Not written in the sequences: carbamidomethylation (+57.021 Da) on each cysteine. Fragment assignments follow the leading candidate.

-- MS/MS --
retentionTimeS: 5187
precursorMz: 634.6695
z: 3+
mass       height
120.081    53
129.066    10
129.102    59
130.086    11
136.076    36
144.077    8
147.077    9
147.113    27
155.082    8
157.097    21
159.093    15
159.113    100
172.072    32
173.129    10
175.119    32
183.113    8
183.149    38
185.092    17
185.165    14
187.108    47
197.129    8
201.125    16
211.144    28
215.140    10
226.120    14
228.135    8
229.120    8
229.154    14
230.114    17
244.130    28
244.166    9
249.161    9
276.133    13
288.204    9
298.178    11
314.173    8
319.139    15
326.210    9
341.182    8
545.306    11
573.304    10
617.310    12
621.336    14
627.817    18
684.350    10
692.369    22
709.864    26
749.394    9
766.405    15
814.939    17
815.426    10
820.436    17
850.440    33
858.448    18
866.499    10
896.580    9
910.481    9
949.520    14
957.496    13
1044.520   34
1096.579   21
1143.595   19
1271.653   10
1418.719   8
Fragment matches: 175.12 -> y1; 545.31 -> y5; 692.37 -> y6; 820.44 -> y7; 957.50 -> y8; 1044.52 -> y9; 1143.60 -> y10; 1271.65 -> y11; 1418.72 -> y12; 709.86 -> y12^2; 766.41 -> y13^2; 814.94 -> y14^2; 858.45 -> y15^2; 187.11 -> b2; 627.82 -> y11-NH3^2; 159.11 -> a2; 298.18 -> int(SPL); 120.08 -> F immonium
Best match: SVSPLFQVSHQFALGER
Estimated probability: 99%
Chemical formula: C86H132N24O25; Calculated mass: 1900.9795 Da; Intensity explained: 40%; Neutral mass: 1900.987 Da

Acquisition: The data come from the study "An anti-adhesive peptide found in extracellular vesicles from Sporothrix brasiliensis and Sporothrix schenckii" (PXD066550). The sample analysed here came from Sporothrix sp. Protein digestion was performed with trypsin. Acquisition: HCD on Orbitrap Exploris 480.